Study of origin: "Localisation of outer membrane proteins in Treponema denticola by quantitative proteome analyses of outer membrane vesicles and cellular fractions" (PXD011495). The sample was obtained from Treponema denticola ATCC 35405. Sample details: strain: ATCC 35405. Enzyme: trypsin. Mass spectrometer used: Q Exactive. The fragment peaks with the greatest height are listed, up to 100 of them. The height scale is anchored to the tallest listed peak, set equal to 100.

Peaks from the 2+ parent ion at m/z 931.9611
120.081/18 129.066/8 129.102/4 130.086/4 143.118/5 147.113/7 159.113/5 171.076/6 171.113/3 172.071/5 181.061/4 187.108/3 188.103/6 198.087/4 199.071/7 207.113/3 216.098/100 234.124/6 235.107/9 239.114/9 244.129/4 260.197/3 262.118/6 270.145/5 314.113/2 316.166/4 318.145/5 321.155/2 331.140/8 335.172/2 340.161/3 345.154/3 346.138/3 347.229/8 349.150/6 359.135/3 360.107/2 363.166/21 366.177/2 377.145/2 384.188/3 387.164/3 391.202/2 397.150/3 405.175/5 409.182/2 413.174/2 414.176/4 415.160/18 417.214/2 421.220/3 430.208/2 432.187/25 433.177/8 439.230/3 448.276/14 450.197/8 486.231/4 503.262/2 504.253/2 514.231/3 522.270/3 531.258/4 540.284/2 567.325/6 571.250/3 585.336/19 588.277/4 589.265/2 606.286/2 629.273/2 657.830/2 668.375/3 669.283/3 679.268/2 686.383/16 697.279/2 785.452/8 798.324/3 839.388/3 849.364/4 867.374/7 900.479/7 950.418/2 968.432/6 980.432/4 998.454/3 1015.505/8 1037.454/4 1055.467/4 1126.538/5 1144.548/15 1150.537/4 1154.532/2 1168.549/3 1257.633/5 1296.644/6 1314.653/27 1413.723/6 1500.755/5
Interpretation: TNFSVGIEDDVTHTSIK (very high)
Calculated mass: 1861.9058 Da
Error: +1.0 ppm
Explained intensity: 71%
Bond coverage: 15 of 16
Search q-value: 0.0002
Organism: Treponema denticola
Observed mass: 1861.908 Da
Residues whose order the peaks leave open: T1-N2
Ions assigned:
120.081	immonium F
129.102	y1-H2O
130.086	y1-NH3
143.118	GI-CO internal
147.113	y1
159.113	SV-CO internal
171.113	GI internal
187.108	SV internal
188.103	a2
198.087	b2-H2O
199.071	b2-NH3
207.113	FS-CO internal
216.098	b2
234.124	NF-CO internal
235.107	FS internal
239.114	TH internal
244.129	SVG internal
260.197	y2
262.118	NF internal
331.140	NFS-H2O internal
335.172	a3
340.161	THT internal
345.154	b3-H2O
346.138	b3-NH3
347.229	y3
349.150	NFS internal
363.166	b3
432.187	b4-H2O
439.230	VTHT internal
448.276	y4
450.197	b4
531.258	b5-H2O
567.325	y5-H2O
585.336	y5
588.277	b6-H2O
589.265	b6-NH3
606.286	b6
657.830	y12^2
668.375	y6-H2O
686.383	y6
785.452	y7
900.479	y8
1015.505	y9
1126.538	y10-H2O
1144.548	y10
1257.633	y11
1296.644	y12-H2O
1314.653	y12
1413.723	y13
1500.755	y14